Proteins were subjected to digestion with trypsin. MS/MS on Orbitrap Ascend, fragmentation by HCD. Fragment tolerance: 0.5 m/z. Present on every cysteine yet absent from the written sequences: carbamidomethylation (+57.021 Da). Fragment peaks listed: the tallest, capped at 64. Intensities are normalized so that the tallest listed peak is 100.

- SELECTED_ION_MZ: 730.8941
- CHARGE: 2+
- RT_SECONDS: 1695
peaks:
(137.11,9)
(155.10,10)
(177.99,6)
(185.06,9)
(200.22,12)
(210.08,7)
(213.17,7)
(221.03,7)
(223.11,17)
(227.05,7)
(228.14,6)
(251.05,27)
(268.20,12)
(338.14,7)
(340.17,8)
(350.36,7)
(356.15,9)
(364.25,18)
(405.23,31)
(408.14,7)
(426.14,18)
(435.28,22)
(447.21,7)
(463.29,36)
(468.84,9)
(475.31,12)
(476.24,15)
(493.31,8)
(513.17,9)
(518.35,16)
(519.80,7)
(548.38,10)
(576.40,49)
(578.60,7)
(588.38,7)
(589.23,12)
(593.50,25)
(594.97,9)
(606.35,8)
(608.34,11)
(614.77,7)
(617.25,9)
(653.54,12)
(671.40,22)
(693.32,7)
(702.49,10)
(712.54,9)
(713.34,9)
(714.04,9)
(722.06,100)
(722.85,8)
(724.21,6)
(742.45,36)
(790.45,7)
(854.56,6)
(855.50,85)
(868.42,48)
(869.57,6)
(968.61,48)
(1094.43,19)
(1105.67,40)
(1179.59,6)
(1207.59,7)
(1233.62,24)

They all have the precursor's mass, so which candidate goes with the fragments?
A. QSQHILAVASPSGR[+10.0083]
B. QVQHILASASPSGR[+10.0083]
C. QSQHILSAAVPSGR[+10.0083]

QVQHILASASPSGR[+10.0083] (B). In terms of matched b and y ions, the counts are 4 for A, 16 for B and 4 for C.

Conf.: high
Assigned peaks: 185.06 -> y1, 426.14 -> y4, 513.17 -> y5, 671.40 -> y7, 742.45 -> y8, 855.50 -> y9, 968.61 -> y10, 1105.67 -> y11, 1233.62 -> y12, 356.15 -> b3, 493.31 -> b4, 606.35 -> b5, 790.45 -> b7, 518.35 -> b10^2+, 608.34 -> y12-18^2+, 210.08 -> b2-18, 338.14 -> b3-18, 475.31 -> b4-18, 476.24 -> b4-17, 588.38 -> b5-18, 589.23 -> b5-17, 702.49 -> b6-17, 200.22 -> a2, 722.06 -> p-18^2+